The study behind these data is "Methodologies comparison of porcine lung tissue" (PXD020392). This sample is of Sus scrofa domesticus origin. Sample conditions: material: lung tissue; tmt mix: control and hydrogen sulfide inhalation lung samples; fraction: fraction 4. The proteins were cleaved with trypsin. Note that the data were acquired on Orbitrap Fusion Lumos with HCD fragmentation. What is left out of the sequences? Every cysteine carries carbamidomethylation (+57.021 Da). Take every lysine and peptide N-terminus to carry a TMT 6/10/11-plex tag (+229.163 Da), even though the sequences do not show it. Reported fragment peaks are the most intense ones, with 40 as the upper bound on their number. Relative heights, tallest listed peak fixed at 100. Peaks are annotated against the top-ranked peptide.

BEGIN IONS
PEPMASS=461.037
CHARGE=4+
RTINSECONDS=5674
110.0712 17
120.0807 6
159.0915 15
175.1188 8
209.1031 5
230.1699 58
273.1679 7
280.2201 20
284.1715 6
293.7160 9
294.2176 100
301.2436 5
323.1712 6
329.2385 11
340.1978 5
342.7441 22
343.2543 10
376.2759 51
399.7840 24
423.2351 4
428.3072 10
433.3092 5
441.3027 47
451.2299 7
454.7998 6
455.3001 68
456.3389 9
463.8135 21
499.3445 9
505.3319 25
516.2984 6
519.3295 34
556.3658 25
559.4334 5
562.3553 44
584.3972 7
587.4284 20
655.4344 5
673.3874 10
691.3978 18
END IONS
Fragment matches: 376.2759 -> y1, 562.3553 -> y2, 691.3978 -> y3, 587.4284 -> b1, 294.2176 -> b1 2+, 342.7441 -> b2 2+, 455.3001 -> b4 2+, 519.3295 -> b5 2+, 273.1679 -> y2-NH3 2+, 673.3874 -> y3-H2O, 559.4334 -> a1, 323.1712 -> int(PPQ), 451.2299 -> int(PPQQ), 159.0915 -> imm W, 230.1699 -> intact tag
Ranking:
1. KPPQQLEWK (99%)
Modifications: only the fixed ones | Backbone bonds with an ion: 7 of 8 | Neutral mass: 1840.119 Da | Order taken from the database: P3-Q4